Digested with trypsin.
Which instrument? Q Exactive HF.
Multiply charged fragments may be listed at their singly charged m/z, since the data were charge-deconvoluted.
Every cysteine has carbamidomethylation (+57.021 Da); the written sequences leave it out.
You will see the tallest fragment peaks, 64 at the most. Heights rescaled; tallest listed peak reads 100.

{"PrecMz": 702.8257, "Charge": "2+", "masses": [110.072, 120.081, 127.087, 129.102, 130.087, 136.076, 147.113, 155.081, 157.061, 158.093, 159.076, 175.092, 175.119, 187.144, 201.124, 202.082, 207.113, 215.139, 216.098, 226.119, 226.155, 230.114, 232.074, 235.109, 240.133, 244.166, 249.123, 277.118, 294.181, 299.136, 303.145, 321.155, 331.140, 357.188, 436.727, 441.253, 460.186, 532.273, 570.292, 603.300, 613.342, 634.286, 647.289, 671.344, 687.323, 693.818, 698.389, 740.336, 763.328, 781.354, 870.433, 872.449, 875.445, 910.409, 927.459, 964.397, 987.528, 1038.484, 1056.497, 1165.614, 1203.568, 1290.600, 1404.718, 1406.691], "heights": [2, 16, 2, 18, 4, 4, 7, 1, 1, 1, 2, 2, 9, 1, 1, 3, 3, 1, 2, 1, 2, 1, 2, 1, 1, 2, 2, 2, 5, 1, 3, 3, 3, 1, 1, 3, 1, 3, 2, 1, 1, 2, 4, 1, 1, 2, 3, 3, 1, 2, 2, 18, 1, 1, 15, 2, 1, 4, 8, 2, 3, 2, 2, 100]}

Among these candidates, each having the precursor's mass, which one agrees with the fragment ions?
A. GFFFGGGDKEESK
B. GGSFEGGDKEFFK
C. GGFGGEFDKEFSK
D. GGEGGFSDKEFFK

Best fit: B
Matches (b and y ions) = 1 for A, 12 for B, 2 for C and 7 for D.

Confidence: 0.99
Fragment matches: 147.113 is y1; 294.181 is y2; 441.253 is y3; 570.292 is y4; 698.389 is y5; 870.433 is y7; 927.459 is y8; 1056.497 is y9; 1203.568 is y10; 1290.600 is y11; 202.082 is b3; 964.397 is b10; 129.102 is y1-H2O; 130.087 is y1-NH3; 1038.484 is y9-H2O; 331.140 is b4-H2O; 460.186 is b5-H2O; 693.818 is precursor-H2O(2+); 120.081 is immonium F